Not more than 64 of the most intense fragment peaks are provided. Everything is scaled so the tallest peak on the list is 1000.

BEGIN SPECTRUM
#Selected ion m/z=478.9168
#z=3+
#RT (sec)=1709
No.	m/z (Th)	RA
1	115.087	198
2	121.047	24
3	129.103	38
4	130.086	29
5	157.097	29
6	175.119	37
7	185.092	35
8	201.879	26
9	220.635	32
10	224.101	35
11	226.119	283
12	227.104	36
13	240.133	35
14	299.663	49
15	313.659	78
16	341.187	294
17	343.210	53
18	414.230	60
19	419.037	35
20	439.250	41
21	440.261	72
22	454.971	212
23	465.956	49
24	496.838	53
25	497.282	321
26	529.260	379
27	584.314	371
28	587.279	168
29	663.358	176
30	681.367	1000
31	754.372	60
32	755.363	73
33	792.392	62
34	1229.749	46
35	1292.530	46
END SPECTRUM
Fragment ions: 129.103 (int. GV-CO), 157.097 (int. GV), 175.119 (y1), 185.092 (int. PS), 220.635 (y4^2), 226.119 (b2-H2O), 227.104 (b2-NH3), 313.659 (b6^2), 341.187 (y7^2), 343.210 (y3), 440.261 (y4), 497.282 (y5), 529.260 (b5), 584.314 (y6), 663.358 (y7-H2O), 681.367 (y7), 754.372 (b7), 792.392 (y8-NH3)
Putative peptide: DKEGVPQPSGPPAR, secure
Elemental formula: C61H99N19O21
Monoisotopic mass: 1433.7263 Da
Mass error: +1.6 ppm
Explained intensity: 74%
Bonds covered: 8 of 13
Source protein: DNA excision repair protein ERCC-1 (ERCC1, P07992)
Residues: 6-19
Precursor neutral mass: 1433.729 Da
Stretches of unproven order: D1-V5, P12-A13

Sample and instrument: Biological source: Homo sapiens. Protease: trypsin. The technique used to fragment the peptides was HCD.